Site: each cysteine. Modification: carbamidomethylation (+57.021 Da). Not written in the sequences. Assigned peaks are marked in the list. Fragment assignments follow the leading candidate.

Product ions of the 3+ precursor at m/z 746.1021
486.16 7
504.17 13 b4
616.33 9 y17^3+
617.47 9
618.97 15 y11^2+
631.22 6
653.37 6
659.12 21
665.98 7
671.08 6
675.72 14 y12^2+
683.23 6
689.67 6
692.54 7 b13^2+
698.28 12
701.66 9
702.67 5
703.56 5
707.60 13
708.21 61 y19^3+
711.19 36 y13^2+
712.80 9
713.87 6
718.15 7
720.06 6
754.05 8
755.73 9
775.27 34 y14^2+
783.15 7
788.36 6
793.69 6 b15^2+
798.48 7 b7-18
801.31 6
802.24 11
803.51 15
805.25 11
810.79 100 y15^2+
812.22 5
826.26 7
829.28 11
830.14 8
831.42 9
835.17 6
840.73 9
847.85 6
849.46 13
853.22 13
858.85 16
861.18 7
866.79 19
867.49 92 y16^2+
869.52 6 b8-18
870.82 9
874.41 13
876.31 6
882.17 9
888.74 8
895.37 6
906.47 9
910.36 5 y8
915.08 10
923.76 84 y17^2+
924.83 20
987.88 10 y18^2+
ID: DFKLIAKALGRLGTTYQKRG
Reliability: almost certain
PTMs: none
Precursor mass error: -0.3 ppm
Cleavages seen: 12 of 19
Protein: Heat shock protein sti1 homolog (sti1, Q9USI5)
Protein positions: 334-353
Protein's organism: Schizosaccharomyces pombe

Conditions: Sample origin: Schizosaccharomyces pombe OY26. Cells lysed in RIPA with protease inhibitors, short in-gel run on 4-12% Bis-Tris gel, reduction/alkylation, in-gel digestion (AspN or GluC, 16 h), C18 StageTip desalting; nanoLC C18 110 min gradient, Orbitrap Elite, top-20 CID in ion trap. Sample conditions: strain: oy26; material: whole cell lysate; extract: in-gel digest with AspN. The proteins had been digested by Asp-N. These are CID spectra acquired on LTQ Orbitrap Elite. Expect fragment mass errors of up to 0.5 m/z.